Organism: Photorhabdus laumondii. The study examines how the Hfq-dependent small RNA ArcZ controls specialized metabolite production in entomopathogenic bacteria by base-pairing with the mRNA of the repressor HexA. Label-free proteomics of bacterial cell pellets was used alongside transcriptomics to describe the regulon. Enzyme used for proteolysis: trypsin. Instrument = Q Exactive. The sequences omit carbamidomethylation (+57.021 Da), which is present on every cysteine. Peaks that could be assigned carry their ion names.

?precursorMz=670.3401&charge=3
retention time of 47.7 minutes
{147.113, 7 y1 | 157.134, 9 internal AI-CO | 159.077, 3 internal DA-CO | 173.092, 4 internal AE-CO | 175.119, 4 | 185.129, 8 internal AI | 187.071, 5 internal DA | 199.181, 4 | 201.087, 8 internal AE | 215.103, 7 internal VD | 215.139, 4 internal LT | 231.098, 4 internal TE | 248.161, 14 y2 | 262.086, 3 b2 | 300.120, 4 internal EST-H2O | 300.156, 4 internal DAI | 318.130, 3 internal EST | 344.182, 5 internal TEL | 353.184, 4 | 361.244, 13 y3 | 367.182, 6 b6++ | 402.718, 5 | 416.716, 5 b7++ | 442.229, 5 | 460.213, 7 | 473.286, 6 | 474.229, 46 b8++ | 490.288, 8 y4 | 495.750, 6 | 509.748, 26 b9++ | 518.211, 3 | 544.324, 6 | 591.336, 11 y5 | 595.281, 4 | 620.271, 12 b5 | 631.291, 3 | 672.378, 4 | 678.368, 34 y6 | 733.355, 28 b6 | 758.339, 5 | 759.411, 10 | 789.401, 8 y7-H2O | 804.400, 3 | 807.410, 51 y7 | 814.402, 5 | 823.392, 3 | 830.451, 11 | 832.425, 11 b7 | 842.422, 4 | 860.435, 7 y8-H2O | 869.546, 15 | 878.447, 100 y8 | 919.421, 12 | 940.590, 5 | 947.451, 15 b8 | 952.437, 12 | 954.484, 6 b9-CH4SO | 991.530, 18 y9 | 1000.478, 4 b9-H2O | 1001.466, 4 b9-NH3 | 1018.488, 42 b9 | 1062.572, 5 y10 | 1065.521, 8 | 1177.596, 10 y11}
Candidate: M[Oxidation]NKTELVDAIAESTELTK, high, 99%
Modified residues: oxidation on M1
Calculated monoisotopic mass: 2008.0034 Da
Precursor mass error: -2.5 ppm
Backbone bonds with an ion: 14 of 17
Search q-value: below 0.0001
Organism: Photorhabdus laumondii
Residues whose order the peaks leave open: M1-N2, K3-E5